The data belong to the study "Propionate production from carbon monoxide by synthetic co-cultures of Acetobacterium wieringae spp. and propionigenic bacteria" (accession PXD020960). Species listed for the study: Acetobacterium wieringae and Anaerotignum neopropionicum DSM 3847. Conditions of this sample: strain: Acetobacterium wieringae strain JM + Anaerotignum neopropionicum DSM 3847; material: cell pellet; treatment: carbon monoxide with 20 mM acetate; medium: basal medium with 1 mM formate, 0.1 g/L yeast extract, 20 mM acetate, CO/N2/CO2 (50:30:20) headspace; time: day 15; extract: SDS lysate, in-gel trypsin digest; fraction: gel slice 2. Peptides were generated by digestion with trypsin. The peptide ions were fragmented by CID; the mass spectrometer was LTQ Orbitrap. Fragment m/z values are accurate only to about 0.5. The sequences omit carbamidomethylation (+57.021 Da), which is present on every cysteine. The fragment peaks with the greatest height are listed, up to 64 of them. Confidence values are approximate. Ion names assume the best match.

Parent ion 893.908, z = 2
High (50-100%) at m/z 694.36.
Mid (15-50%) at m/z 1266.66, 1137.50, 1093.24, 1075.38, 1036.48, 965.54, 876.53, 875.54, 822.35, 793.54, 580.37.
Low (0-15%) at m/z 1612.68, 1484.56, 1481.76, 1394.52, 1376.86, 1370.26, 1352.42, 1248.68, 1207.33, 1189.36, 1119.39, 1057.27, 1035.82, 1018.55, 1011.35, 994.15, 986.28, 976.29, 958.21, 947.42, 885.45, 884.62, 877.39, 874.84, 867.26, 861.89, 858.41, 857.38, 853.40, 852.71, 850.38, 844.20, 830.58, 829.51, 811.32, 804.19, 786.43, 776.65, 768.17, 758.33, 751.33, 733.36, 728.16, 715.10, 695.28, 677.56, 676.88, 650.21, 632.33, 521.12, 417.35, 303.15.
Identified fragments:
303.15	y2
417.35	y3
580.37	y4
694.36	y5
793.54	y6
965.54	y8
1036.48	y9
1137.50	y10
1266.66	y11
1481.76	y13
521.12	b5
650.21	b6
751.33	b7
822.35	b8
1093.24	b11
1484.56	b14
1612.68	b15
947.42	y8-H2O
1018.55	y9-H2O
1248.68	y11-H2O
632.33	b6-H2O
733.36	b7-H2O
804.19	b8-H2O
875.54	b9-H2O
976.29	b10-H2O
1075.38	b11-H2O
695.28	y5 13C
Likeliest peptide: M(+15.99)SASQETAATVNYNQR (0.95)
Chemical formula: C71H115N23O29S
Calculated monoisotopic mass: 1785.7952 Da
Intensity explained: 69%
Cleavages seen: 11 of 15